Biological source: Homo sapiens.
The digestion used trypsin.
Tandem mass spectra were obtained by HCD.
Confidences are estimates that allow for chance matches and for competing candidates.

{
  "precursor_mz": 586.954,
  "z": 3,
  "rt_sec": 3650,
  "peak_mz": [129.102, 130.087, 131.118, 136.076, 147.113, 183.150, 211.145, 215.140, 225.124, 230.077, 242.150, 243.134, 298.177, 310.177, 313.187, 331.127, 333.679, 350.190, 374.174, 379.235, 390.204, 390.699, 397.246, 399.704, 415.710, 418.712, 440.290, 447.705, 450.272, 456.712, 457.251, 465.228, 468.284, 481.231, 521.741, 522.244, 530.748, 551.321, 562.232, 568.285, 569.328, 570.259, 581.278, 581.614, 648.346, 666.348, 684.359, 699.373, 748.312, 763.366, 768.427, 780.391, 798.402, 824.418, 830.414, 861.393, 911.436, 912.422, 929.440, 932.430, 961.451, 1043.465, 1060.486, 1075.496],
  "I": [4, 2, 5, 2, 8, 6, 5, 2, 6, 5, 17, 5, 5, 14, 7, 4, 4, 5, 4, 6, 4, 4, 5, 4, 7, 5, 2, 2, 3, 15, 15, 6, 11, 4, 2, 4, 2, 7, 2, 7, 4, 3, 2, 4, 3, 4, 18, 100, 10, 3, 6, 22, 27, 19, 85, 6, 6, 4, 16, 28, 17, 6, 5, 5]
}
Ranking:
* PLSVATDNMMLEFYK, 0.99
Share of listed intensity explained: 74%
Protein: Rho GTPase-activating protein 44 (ARHGAP44, Q17R89)
Observed mass: 1757.840 Da
Residues the ladder does not order: P1-L2, L11-E12
Fragment ions: y1-H2O (129.102); y1-NH3 (130.087); Y immonium (136.076); y1 (147.113); a2 (183.150); b2 (211.145); internal LE-CO (215.140); internal LE-H2O (225.124); internal DN (230.077); internal LE (243.134); b3 (298.177); y2 (310.177); internal TDN (331.127); y5++ (350.190); internal MLE (374.174); b4-H2O (379.235); internal LEF (390.204); b4 (397.246); y6++ (415.710); a5 (440.290); b5-H2O (450.272); y3 (457.251); b5 (468.284); y7++ (481.231); b6-H2O (551.321); b6 (569.328); parent-NH3+++ (581.278); parent-NH3+++ isotope (581.614); b7-H2O (666.348); b7 (684.359); y5 (699.373); b8-H2O (780.391); b8 (798.402); y6 (830.414); b9-H2O (911.436); b9-NH3 (912.422); b9 (929.440); y7 (961.451); b10-NH3 (1043.465); b10 (1060.486); y8 (1075.496)